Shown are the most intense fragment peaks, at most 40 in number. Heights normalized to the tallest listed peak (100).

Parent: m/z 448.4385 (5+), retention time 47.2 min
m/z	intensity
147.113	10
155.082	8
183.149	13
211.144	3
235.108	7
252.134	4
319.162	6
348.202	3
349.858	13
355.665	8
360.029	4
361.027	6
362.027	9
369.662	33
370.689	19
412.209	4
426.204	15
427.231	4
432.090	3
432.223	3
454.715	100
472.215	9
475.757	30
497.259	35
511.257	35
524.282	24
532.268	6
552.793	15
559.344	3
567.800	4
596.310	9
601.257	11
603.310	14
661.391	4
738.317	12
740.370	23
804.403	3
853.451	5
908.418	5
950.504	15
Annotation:
y1 147.11
y3 319.16
y5 532.27
y6 603.31
y7 740.37
y7^2+ 370.69
y8 853.45
y8^2+ 427.23
y9 950.50
y9^2+ 475.76
y10^2+ 524.28
y10^3+ 349.86
y11^2+ 552.79
b4 472.22
b5 601.26
b6 738.32
b6^2+ 369.66
b7^2+ 426.20
b8 908.42
b8^2+ 454.72
b9^2+ 511.26
b10^2+ 567.80
b11^2+ 596.31
internal-GP 155.08
internal-PI-CO 183.15
internal-PI 211.14
internal-GPP 252.13
internal-PIH 348.20
Peptide: RAEDEHLGILGPPIHANVGDK, near certain
Theoretical neutral mass: 2237.1553 Da; Precursor mass error: +0.4 ppm; Matched intensity: 83%; Backbone bonds with an ion: 15 of 20; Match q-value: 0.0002; Protein: Ceruloplasmin (Cp, Q61147); Residues: 794-814; Stretches of unproven order: R1-D4, N17-V18, G19-D20

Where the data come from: The origin of the sample is Mus musculus. Sample details: genotype: wild type; material: platelet releasate; treatment: thrombin 0.5 U/ml; time: 5 min; sex: male. Digestion: trypsin. Acquisition details: instrument Q Exactive HF, fragmentation HCD.